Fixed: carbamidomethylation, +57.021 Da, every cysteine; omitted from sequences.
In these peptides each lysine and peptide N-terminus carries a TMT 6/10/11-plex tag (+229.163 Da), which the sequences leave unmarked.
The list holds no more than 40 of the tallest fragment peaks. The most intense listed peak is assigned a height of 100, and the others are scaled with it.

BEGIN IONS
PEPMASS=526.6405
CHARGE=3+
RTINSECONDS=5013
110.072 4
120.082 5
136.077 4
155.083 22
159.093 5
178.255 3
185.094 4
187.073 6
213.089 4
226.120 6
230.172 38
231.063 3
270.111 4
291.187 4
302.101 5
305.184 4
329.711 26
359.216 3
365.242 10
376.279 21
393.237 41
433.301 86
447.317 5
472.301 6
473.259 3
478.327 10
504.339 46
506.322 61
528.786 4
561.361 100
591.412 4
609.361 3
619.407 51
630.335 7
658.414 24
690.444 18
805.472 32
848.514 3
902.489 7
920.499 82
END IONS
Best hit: YILADDPGAGK
Match confidence: near certain
PTMs: only the fixed ones
Precursor error: +8.2 ppm
Bond coverage: 10 of 10
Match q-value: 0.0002
Protein match: Helicase domain protein (Dhaf_0637, B8FV56)
Position in protein: 125-135
Neutral mass: 1576.900 Da
Peak labels:
y1: 376.279
y2: 433.301
y3: 504.339
y4: 561.361
y5: 658.414
y5^2: 329.711
b1: 393.237
b2: 506.322
b3: 619.407
b4: 690.444
b5: 805.472
b6: 920.499
b6-H2O: 902.489
a1: 365.242
a2: 478.327
a3: 591.412
internal PG: 155.083
internal DP-CO: 185.094
internal AD: 187.073
internal DP: 213.089
internal PGA: 226.120
internal DD: 231.063
internal DPG: 270.111
internal ADD: 302.101
imm(Y): 136.077
tag ion: 230.172

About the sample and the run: Species: Desulfitobacterium hafniense DCB-2. Sample conditions: strain: DCB-2; material: cells; extract: OFF-Gel peptide fraction; fraction: 01. The digesting enzyme was trypsin. Spectra from Orbitrap Fusion Lumos, fragmentation method HCD.